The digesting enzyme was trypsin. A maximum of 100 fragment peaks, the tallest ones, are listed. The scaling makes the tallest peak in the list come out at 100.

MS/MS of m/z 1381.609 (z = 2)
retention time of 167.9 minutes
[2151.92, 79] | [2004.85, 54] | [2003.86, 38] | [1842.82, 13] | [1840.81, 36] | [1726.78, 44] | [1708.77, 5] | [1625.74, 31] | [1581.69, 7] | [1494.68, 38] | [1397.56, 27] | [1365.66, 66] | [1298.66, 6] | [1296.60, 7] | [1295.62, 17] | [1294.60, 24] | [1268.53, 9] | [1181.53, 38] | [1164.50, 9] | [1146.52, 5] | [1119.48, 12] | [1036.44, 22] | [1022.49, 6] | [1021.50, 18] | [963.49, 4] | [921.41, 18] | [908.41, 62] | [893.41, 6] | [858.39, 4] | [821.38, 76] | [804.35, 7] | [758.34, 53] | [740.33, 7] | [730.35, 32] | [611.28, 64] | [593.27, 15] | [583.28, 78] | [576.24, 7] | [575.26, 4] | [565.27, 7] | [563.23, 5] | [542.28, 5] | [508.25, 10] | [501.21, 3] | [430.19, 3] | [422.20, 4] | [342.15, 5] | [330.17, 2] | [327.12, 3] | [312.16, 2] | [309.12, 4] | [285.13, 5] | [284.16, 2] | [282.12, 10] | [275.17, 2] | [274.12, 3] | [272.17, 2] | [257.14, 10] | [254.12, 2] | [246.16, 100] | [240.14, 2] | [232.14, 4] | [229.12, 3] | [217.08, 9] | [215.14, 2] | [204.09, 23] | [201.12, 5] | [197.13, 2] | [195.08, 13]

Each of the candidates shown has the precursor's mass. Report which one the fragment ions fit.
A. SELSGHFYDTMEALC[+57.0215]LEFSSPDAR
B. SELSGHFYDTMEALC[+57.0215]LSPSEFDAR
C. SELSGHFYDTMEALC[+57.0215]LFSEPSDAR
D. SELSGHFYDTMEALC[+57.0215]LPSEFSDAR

SELSGHFYDTMEALC[+57.0215]LSPSEFDAR, listed as B. Count the b and y ions that match: 20 for A, 22 for B, 20 for C and 20 for D.

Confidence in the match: confident
Peak assignments: int(LS) = 201.12, b2 = 217.08, y2 = 246.16, int(HF-CO) = 257.14, int(LC[+57.0215]) = 274.12, int(SGH) = 282.12, int(HF) = 285.13, b3-H2O = 312.16, b3 = 330.17, int(GHF) = 342.15, y4 = 508.25, int(HFYD) = 563.23, a6 = 583.28, b6-H2O = 593.27, b6 = 611.28, a7 = 730.35, b7-H2O = 740.33, b7 = 758.34, y7-NH3 = 804.35, y7 = 821.38, a8 = 893.41, y8 = 908.41, b8 = 921.41, y9 = 1021.50, b9 = 1036.44, b10-H2O = 1119.48, y10-NH3 = 1164.50, y10 = 1181.53, b11 = 1268.53, y11 = 1294.60, y12 = 1365.66, b12 = 1397.56, y13 = 1494.68, b14 = 1581.69, y14 = 1625.74, y15-H2O = 1708.77, y15 = 1726.78, y17 = 2004.85, y18 = 2151.92